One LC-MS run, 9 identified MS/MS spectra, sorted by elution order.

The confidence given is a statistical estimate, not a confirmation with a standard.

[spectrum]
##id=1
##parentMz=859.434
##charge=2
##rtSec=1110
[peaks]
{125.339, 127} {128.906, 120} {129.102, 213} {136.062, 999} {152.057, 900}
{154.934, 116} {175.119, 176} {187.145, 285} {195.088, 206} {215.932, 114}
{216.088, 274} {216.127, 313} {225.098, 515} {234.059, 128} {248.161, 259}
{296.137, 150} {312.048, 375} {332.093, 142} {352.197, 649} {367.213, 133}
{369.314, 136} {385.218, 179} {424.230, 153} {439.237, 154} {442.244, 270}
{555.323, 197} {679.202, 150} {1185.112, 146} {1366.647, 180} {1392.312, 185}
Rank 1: TLHSNSHSAVEIGHTK
Reliability: fairly high, 90%
PTMs: none; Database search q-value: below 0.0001; Taxon: Proteus mirabilis
Peak annotations: 129.102 -> y1-H2O, 187.145 -> a2, 248.161 -> y2, 352.197 -> b3, 367.213 -> y3-H2O, 385.218 -> y3, 424.230 -> y4-H2O, 439.237 -> b4, 442.244 -> y4, 555.323 -> y5, 1366.647 -> y13

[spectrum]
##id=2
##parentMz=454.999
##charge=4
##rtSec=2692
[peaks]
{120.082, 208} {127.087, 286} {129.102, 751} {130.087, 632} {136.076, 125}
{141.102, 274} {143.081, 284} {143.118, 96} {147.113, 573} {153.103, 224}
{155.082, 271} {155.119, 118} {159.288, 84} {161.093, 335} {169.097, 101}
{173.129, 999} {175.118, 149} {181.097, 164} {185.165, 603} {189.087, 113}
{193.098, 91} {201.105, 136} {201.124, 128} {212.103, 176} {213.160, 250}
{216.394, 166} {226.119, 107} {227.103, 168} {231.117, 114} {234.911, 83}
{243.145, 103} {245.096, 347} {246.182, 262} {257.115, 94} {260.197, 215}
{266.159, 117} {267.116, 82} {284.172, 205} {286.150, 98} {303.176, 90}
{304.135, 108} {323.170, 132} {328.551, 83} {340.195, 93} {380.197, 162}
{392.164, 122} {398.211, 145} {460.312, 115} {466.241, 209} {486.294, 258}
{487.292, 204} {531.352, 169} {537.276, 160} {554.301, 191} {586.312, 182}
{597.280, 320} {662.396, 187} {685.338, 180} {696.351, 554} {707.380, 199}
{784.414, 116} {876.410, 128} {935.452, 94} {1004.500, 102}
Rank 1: APGPNKPGGIEHMATLVK
Reliability: fairly high, 90%
PTMs: none; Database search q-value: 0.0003; Taxon: Proteus mirabilis
Peak annotations: 129.102 -> y1-H2O, 130.087 -> y1-NH3, 141.102 -> a2, 147.113 -> y1, 169.097 -> b2, 226.119 -> b3, 246.182 -> y2, 323.170 -> b4, 380.197 -> b9-NH3++, 460.312 -> y4, 531.352 -> y5, 662.396 -> y6

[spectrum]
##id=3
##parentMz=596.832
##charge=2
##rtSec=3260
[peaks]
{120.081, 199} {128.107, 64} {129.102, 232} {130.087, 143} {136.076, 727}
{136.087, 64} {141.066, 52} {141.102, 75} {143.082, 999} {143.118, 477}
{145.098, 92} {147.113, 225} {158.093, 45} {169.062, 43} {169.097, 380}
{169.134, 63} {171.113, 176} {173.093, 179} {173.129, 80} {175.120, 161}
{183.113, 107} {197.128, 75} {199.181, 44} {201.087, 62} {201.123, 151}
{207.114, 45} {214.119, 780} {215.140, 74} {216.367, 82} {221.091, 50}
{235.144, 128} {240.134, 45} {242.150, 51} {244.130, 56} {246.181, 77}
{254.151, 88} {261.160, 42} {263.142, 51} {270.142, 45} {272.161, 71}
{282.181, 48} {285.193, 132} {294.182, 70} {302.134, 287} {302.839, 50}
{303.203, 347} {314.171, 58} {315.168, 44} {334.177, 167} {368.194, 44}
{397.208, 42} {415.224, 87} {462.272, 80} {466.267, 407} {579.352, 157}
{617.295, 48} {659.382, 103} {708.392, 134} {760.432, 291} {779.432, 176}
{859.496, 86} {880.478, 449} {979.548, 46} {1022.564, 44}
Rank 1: AAAVTAEIYGVK
Reliability: high, 99%
PTMs: none; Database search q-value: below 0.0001; Taxon: Proteus mirabilis
Peak annotations: 129.102 -> y1-H2O, 130.087 -> y1-NH3, 136.076 -> imm Y, 143.082 -> b2, 143.118 -> internal AV-CO, 145.098 -> internal TA-CO, 147.113 -> y1, 171.113 -> internal AV, 173.093 -> internal TA, 173.129 -> internal VT-CO, 183.113 -> internal VT-H2O, 201.087 -> internal AE, 201.123 -> internal VT, 214.119 -> b3, 221.091 -> internal YG, 242.150 -> internal AAV, 246.181 -> y2, 254.151 -> internal AVT-H2O, 272.161 -> internal AVT, 285.193 -> y3-H2O, 302.134 -> internal TAE, 303.203 -> y3, 314.171 -> internal AEI, 334.177 -> internal IYG, 466.267 -> y4, 579.352 -> y5, 708.392 -> y6, 779.432 -> y7, 880.478 -> y8, 979.548 -> y9

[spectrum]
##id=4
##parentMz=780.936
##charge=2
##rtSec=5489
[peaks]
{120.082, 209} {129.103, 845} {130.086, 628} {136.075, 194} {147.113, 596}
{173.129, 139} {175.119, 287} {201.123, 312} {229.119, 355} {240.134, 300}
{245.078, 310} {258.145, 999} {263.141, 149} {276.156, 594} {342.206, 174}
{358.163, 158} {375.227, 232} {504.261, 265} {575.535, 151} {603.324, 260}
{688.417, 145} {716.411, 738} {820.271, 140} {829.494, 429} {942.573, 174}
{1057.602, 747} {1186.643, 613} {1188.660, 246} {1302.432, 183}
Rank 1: RPYSVILLDEVEK
Reliability: high, 99%
PTMs: none; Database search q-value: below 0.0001; Taxon: Proteus mirabilis
Peak annotations: 129.103 -> y1-H2O, 130.086 -> y1-NH3, 136.075 -> imm Y, 147.113 -> y1, 201.123 -> internal LD-CO, 229.119 -> internal LD, 245.078 -> internal DE, 258.145 -> y2-H2O, 276.156 -> y2, 358.163 -> internal LDE, 375.227 -> y3, 504.261 -> b4, 603.324 -> b5, 688.417 -> a6, 716.411 -> b6, 829.494 -> b7, 942.573 -> b8, 1057.602 -> b9, 1186.643 -> b10

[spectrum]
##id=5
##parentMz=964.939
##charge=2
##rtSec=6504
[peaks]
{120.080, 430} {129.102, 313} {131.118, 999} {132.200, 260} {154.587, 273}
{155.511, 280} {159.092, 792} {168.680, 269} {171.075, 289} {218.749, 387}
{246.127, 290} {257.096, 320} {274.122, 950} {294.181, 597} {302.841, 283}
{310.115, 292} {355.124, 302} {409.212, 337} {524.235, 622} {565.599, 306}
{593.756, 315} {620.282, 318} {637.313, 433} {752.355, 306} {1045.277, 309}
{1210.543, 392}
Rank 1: LC[Carbamidomethyl]TSWATTQQDIDDFK
Reliability: fairly high, 90%
PTMs: carbamidomethylation on C2; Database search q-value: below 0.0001; Taxon: Proteus mirabilis
Peak annotations: 120.080 -> imm F, 129.102 -> y1-H2O, 159.092 -> imm W, 246.127 -> a2, 274.122 -> b2, 294.181 -> y2, 409.212 -> y3, 524.235 -> y4, 620.282 -> y5-NH3, 637.313 -> y5, 752.355 -> y6, 1210.543 -> y10

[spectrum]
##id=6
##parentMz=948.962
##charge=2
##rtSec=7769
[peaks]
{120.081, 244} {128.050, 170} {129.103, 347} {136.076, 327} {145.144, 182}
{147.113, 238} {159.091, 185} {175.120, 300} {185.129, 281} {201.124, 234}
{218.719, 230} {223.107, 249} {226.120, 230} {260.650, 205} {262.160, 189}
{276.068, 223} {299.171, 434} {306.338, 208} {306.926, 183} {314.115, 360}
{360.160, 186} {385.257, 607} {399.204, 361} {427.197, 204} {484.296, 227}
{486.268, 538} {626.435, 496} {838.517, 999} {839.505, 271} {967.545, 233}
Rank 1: [Gln->pyro-Glu]-QAMIDC[Carbamidomethyl]DIEPDIKPIR
Reliability: fairly high, 90%
PTMs: cyclisation to pyroglutamate on the N-terminus and carbamidomethylation on C6; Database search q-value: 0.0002; Taxon: Proteus mirabilis
Peak annotations: 175.120 -> y1, 314.115 -> b3, 360.160 -> internal MID, 385.257 -> y3, 399.204 -> a4, 427.197 -> b4, 626.435 -> y5, 838.517 -> y7, 967.545 -> y8

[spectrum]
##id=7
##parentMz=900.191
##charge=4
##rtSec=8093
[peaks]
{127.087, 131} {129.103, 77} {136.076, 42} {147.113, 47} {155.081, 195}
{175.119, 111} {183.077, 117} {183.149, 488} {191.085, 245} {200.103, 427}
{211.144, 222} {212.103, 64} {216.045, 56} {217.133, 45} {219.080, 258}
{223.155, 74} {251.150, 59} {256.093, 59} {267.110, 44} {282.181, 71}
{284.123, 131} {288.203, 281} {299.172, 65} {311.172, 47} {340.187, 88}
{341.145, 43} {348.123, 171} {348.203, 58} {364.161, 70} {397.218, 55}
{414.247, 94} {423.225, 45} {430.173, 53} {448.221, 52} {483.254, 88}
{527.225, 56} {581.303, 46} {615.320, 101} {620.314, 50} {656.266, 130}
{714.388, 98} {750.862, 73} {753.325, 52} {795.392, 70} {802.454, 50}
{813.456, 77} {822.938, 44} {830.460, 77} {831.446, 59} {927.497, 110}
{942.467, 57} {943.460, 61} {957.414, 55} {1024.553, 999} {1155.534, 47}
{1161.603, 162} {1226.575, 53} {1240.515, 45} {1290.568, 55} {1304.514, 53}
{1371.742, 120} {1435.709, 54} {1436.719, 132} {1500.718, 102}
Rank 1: M[Oxidation]AEGPFPEHYEPIETPLGTNPLHPNVVSNPAAR
Reliability: fairly high, 90%
PTMs: oxidation on M1; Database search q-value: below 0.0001; Taxon: Proteus mirabilis
Peak annotations: 136.076 -> imm Y, 155.081 -> b2-CH4SO, 175.119 -> y1, 191.085 -> a2, 219.080 -> b2, 284.123 -> b3-CH4SO, 311.172 -> internal PNV, 340.187 -> internal EPI, 341.145 -> b4-CH4SO, 348.123 -> b3, 348.203 -> internal PLH, 364.161 -> internal PEH, 397.218 -> y4-NH3, 414.247 -> y4, 430.173 -> internal EHY, 483.254 -> internal PLGTN, 527.225 -> internal PEHY, 581.303 -> y11++, 615.320 -> y6, 656.266 -> internal PEHYE, 714.388 -> y7, 813.456 -> y8, 927.497 -> y9, 1024.553 -> y10, 1161.603 -> y11, 1304.514 -> b11, 1371.742 -> y13

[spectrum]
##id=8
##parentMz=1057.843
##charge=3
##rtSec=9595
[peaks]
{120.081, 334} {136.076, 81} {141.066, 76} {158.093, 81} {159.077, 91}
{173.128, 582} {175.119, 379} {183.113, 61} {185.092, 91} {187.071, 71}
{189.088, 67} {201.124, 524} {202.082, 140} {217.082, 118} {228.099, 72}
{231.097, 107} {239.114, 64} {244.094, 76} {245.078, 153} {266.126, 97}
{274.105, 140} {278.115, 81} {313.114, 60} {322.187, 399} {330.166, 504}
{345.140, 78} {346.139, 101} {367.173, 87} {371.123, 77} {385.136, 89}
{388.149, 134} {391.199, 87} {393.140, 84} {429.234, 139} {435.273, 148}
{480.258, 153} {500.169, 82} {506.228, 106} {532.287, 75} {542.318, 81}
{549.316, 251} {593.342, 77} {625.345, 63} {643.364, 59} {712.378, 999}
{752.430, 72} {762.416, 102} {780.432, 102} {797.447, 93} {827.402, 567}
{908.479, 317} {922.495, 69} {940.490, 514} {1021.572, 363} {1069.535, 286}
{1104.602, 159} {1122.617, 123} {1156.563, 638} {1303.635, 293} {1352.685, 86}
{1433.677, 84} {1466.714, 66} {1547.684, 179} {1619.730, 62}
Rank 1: SLEVLTHQLTTENSADEFSELDYNIFR
Reliability: high, 99%
PTMs: none; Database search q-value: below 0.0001; Taxon: Proteus mirabilis
Peak annotations: 120.081 -> imm F, 136.076 -> imm Y, 141.066 -> internal SA-H2O, 158.093 -> y1-NH3, 159.077 -> internal SA, 173.128 -> a2, 175.119 -> y1, 183.113 -> b2-H2O, 187.071 -> internal AD, 189.088 -> internal SE-CO, 201.124 -> b2, 202.082 -> internal NS, 217.082 -> internal SE, 231.097 -> internal TE, 239.114 -> internal TH, 244.094 -> internal EN, 245.078 -> internal DE, 266.126 -> internal HQ, 274.105 -> internal SAD, 278.115 -> internal YN, 322.187 -> y2, 330.166 -> b3, 345.140 -> internal TEN, 367.173 -> internal THQ, 388.149 -> internal NSAD, 391.199 -> internal YNI, 393.140 -> internal DYN, 429.234 -> b4, 435.273 -> y3, 480.258 -> internal LTHQ, 506.228 -> internal LDYN, 532.287 -> y4-NH3, 542.318 -> b5, 549.316 -> y4, 643.364 -> b6, 712.378 -> y5, 752.430 -> a7, 762.416 -> b7-H2O, 780.432 -> b7, 827.402 -> y6, 908.479 -> b8, 940.490 -> y7, 1021.572 -> b9, 1069.535 -> y8, 1104.602 -> b10-H2O, 1122.617 -> b10, 1156.563 -> y9, 1303.635 -> y10, 1547.684 -> y12

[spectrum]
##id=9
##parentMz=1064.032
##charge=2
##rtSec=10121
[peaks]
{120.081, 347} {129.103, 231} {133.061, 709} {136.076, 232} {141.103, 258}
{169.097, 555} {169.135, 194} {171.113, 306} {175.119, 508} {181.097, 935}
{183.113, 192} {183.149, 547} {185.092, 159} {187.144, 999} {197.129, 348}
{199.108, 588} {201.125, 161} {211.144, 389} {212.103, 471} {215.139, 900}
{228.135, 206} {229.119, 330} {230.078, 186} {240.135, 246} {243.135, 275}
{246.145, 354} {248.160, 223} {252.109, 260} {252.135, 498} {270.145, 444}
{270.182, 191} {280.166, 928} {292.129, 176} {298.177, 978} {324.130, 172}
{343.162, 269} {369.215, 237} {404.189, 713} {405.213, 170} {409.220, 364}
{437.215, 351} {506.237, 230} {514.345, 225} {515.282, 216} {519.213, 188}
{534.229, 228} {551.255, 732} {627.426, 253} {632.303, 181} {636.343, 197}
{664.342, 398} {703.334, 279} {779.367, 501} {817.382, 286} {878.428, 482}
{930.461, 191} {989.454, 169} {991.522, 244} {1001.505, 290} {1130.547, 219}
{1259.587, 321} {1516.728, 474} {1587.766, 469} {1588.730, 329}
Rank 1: EIPTVAGSLEEALNALDNDR
Reliability: high, 99%
PTMs: none; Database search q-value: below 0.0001; Taxon: Proteus mirabilis
Peak annotations: 175.119 -> y1, 215.139 -> a2, 228.135 -> internal VAG, 243.135 -> b2, 280.166 -> internal PTV-H2O, 298.177 -> internal PTV, 343.162 -> internal LDN, 369.215 -> internal PTVA, 404.189 -> y3, 519.213 -> y4, 632.303 -> y5, 703.334 -> y6, 817.382 -> y7, 930.461 -> y8, 1001.505 -> y9, 1130.547 -> y10, 1259.587 -> y11, 1516.728 -> y14, 1587.766 -> y15

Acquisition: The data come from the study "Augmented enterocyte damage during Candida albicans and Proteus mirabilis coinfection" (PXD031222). The study's record names Candida albicans and Proteus mirabilis HI4320. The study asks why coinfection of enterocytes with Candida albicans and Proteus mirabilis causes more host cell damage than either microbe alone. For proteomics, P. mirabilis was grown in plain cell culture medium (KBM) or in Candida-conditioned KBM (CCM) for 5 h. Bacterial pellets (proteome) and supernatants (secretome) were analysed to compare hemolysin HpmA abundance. Experimental condition: strain: HI4320; medium: KBM cell culture medium; treatment: none (unconditioned medium); time: 5 h. Peptides were generated by digestion with trypsin. The instrument was Q Exactive HF.